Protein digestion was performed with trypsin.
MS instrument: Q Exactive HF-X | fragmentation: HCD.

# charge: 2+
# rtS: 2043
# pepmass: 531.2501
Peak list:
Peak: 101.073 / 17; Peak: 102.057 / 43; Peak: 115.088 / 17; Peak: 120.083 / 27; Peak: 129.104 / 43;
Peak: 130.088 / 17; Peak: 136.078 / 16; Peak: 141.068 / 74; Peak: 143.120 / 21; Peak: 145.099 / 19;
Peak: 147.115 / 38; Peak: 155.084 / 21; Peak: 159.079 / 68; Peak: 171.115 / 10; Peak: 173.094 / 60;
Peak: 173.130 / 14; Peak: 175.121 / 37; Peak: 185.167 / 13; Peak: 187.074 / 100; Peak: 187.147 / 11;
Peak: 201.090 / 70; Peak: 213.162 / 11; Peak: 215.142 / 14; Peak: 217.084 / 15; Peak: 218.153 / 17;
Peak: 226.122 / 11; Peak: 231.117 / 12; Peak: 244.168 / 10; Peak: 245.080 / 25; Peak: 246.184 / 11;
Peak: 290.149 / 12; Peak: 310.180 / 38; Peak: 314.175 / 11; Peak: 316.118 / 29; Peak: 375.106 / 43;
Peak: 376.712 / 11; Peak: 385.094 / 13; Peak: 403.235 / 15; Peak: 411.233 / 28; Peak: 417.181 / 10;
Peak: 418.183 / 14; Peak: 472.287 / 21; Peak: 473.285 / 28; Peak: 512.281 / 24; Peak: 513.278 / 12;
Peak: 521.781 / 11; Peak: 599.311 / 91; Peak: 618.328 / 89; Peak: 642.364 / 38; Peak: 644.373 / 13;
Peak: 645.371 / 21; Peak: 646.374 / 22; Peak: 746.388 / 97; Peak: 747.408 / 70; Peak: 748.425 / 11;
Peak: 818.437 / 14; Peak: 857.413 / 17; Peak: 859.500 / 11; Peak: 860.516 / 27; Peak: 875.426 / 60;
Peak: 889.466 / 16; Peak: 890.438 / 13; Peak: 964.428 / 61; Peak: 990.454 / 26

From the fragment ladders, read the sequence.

A precursor at m/z 531.2501 with charge 2+ means a neutral mass of 1060.486 Da.

The y ions, taken from the C-terminus, build up from water plus a proton (19.018):
y1 147.115: +128.097 = K
y2 310.180: +163.065 = Y
y3 411.233: +101.053 = T
y4 512.281: +101.048 = T
y5 599.311: +87.030 = S
y6 746.388: +147.077 = F
y7 875.426: +129.038 = E
y8 990.454: +115.028 = D
From the final y ion to the full peptide (MH+): 71.04 = A

b series (read from the N-terminus; start 1.007, a proton):
b(n) 187.074: +186.067 = maybe W, or A + D, or E + G; order not shown
b(n) 316.118: +129.044 = E

With a calculated mass of 1060.471 Da, ADEFSTTYK is the matched peptide.

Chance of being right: 99%
Ions assigned: immonium E (102.057), immonium F (120.083), y_1-H2O (129.104), y_1-NH3 (130.088), immonium Y (136.078), y_1 (147.115), a_2 (159.079), b_2 (187.074), y_2 (310.180), b_3 (316.118), y_3 (411.233), y_4 (512.281), y_5 (599.311), y_6 (746.388), y_7-H2O (857.413), y_7 (875.426), y_8 (990.454)